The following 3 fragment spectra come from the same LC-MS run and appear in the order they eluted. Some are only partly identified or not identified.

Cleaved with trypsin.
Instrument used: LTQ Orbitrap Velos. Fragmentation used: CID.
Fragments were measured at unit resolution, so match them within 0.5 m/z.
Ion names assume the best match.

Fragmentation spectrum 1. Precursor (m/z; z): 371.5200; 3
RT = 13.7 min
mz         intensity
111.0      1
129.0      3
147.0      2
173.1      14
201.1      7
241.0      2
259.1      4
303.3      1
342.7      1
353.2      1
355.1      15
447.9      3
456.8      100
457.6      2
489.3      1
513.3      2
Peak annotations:
- 456.8: y10++
- 173.1: a2
- 201.1: b2
- 447.9: y10-H2O++
Rank 1: SLGSHAAGEAGR [fairly high]
Precursor neutral mass: 1111.538 Da

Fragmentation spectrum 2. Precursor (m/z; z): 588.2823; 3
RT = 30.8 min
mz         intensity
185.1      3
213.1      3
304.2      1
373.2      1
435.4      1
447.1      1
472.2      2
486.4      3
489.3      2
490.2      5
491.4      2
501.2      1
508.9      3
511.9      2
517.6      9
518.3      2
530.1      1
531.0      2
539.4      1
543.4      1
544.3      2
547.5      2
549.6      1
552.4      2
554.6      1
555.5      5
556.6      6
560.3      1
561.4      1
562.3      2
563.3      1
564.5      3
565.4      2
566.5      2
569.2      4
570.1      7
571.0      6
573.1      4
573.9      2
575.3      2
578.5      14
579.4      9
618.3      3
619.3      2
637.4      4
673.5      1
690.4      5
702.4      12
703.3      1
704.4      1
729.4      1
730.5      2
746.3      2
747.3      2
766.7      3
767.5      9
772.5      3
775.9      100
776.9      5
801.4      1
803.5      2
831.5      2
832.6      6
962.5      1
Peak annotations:
- 775.9: y13++
- 702.4: b6 or y12++
- 517.6: y13+++
- 832.6: y14++
- 490.2: y4
- 637.4: b11++
- 185.1: a2
- 213.1: b2
- 508.9: b9++
- 730.5: b13++
- 491.4: y4 isotope
Rank 1: VLFGREEGQQQ[Deamidated]GEER [very low]; else VLFGREEGQ[Deamidated]QQGEER [very low]; else VLFGREEGQQ[Deamidated]QGEER [very low]
The peaks do not settle the modification site.
Precursor neutral mass: 1761.825 Da

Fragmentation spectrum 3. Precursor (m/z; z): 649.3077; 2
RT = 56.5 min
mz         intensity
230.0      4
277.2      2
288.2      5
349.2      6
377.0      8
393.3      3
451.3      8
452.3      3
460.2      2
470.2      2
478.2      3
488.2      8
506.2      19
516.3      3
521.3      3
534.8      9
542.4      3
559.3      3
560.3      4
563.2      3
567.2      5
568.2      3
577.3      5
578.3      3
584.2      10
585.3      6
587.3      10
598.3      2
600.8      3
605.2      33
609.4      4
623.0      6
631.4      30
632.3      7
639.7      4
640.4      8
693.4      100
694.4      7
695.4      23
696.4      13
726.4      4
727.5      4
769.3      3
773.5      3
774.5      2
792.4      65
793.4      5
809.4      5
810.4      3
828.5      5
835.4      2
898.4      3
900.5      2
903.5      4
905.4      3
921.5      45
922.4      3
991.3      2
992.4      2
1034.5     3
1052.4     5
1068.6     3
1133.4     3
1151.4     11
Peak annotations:
- 693.4: y6
- 792.4: y7
- 921.5: y8
- 605.2: b6
- 506.2: b5
- 1151.4: b11
- 587.3: b6-H2O
- 534.8: y9++
- 377.0: b4
- 640.4: precursor-H2O++
- 488.2: b5-H2O
- 694.4: y6 isotope
- 1052.4: b10
- 793.4: y7 isotope
- 577.3: a6
- 903.5: y8-H2O
- 230.0: b3
- 560.3: y5-H2O
- 922.4: y8 isotope
- 393.3: y3
- 578.3: y5
- 905.4: b9
- 478.2: a5
- 1068.6: y9
- 521.3: y4
- 1133.4: b11-H2O
Rank 1: DGGFEVN[Deamidated]GQFVK [high]
Precursor neutral mass: 1296.601 Da